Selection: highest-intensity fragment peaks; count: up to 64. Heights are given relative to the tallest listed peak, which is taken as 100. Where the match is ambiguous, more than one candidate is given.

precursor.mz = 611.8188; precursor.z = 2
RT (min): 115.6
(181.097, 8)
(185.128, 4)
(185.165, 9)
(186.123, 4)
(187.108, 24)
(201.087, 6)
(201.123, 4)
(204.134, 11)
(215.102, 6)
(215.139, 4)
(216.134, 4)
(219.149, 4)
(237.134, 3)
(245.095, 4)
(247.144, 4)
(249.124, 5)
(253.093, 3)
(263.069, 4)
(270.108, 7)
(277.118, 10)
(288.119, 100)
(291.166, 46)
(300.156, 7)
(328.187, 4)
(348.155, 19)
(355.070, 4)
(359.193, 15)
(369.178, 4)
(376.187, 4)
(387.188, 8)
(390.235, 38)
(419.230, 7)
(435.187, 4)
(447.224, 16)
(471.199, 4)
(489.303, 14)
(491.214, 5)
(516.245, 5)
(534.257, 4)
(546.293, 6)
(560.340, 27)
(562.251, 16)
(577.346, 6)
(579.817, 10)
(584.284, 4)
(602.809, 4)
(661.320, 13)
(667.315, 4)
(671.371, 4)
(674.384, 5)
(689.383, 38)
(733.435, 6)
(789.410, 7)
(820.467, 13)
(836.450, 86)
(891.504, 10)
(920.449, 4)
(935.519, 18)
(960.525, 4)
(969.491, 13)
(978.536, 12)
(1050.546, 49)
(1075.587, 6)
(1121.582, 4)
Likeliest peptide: TADVFEAVVSGK
ID confidence: firm, 99%
Could also be: none
Calculated monoisotopic mass: 1221.6241 Da; Bonds covered: 10 of 11; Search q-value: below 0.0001; Protein match: DUF1015 domain-containing protein (CT0137, Q8KG31); Organism: Chlorobaculum tepidum; Measured neutral mass: 1221.623 Da
Fragment matches: {"186.123": "y2-H2O", "187.108": "y2-NH3", "201.087": "int EA", "204.134": "y2", "215.102": "int DV", "219.149": "int VF-CO", "247.144": "int VF", "249.124": "int FE-CO", "270.108": "b3-H2O", "277.118": "int FE", "288.119": "b3", "291.166": "y3", "300.156": "int EAV", "348.155": "int FEA", "359.193": "a4", "369.178": "b4-H2O", "376.187": "int VFE", "387.188": "b4", "390.235": "y4", "447.224": "int VFEA", "489.303": "y5", "491.214": "int DVFE", "516.245": "b5-H2O", "534.257": "b5", "560.340": "y6", "602.809": "precursor-H2O++", "671.371": "y7-H2O", "689.383": "y7", "836.450": "y8", "935.519": "y9", "1050.546": "y10", "1121.582": "y11"}

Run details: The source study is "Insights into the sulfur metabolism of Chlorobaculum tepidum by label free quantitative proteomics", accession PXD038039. Sample origin: Chlorobaculum tepidum TLS. Lysis in S-TRAP buffer, TCEP/IAA, S-TRAP digestion, C18 desalting; nanoLC (C18, 45 min gradient for globules, 180 min for cells) on Orbitrap Fusion Lumos, DDA, HCD. The sample: material: whole cell lysate; time: 20 hours post incubation. Proteolysis: trypsin. Acquired with HCD fragmentation.